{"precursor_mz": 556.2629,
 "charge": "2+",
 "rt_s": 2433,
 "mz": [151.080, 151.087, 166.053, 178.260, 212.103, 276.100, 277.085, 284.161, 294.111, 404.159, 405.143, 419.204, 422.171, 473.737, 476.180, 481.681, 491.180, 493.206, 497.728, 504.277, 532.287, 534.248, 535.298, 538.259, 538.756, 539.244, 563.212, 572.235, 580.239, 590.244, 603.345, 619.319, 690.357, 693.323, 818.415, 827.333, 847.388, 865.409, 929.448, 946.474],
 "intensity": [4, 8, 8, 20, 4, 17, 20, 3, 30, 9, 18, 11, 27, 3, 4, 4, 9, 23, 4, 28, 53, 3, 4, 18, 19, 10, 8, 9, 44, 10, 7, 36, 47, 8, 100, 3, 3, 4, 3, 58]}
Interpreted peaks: 166.053 [y1 +M[+15.9949]], 294.111 [y2 +Q], 422.171 [y3 +Q], 493.206 [y4 +A], 580.239 [y5 +S], 693.323 [y6 +L], 419.204 [b3 +RFD], 532.287 [b4 +L], 619.319 [b5 +S], 690.357 [b6 +A], 818.415 [b7 +Q], 946.474 [b8 +Q], 473.737 [b8++], 276.100 [y2-H2O], 277.085 [y2-NH3], 404.159 [y3-H2O], 405.143 [y3-NH3], 476.180 [y4-NH3], 563.212 [y5-NH3], 929.448 [b8-NH3]
Sequence: RFDLSAQQM[+15.9949], 99%
Formula: C46H74N14O16S
Bond coverage: 6 of 8
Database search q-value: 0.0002
Protein match: BBSome complex member BBS5 (BBS5, Q8N3I7)
Taxon: Homo sapiens
Precursor neutral mass: 1110.511 Da
Order not fixed by the main ion series: R1-D3

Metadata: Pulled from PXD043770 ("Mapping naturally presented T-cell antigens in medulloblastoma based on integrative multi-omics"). The sample comes from Homo sapiens. Recorded for this sample: material: brain tumor tissue; clinical group: medulloblastoma; extract: HLA class I immunoprecipitation (W6/32). The peptides went into the measurement without being digested by a protease. Mass spectrometer Orbitrap Fusion Lumos, fragmentation CID.